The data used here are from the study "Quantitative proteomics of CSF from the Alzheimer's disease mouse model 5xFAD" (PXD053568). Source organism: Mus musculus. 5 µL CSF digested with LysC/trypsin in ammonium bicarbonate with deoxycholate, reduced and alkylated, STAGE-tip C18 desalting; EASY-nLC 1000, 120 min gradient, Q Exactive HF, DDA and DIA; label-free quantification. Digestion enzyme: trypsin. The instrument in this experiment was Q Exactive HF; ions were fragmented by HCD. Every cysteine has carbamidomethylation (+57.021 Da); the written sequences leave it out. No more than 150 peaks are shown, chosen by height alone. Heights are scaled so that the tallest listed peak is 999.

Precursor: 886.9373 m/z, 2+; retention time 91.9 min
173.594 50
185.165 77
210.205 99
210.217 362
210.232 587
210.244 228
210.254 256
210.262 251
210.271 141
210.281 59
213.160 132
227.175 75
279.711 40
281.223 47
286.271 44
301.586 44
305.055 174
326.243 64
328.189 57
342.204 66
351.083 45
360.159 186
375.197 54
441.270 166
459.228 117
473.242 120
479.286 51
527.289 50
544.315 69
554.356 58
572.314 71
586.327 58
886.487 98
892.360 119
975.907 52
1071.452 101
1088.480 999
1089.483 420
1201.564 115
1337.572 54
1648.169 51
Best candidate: VLMDLLPVCNQDGGNK
Match probability: 90%
Alternative assignments: none
Molecular formula: C74H125N21O25S2; Theoretical neutral mass: 1771.8597 Da; Precursor error: +0.2 ppm; Explained intensity: 45%; Neutral mass: 1771.860 Da; Stretches of unproven order: V1-L2, M3-D4, P7-V8, C9-D12, G13-K16
Fragment assignments: 375.197 = y4 | 892.360 = y8 | 1088.480 = y10 | 1201.564 = y11 | 213.160 = b2 | 459.228 = b4 | 572.314 = b5 | 1071.452 = y10-NH3 | 185.165 = a2 | 544.315 = a5 | 342.204 = internal-DLL | 360.159 = internal-LMD | 473.242 = internal-LMDL | 1089.483 = y10 isotope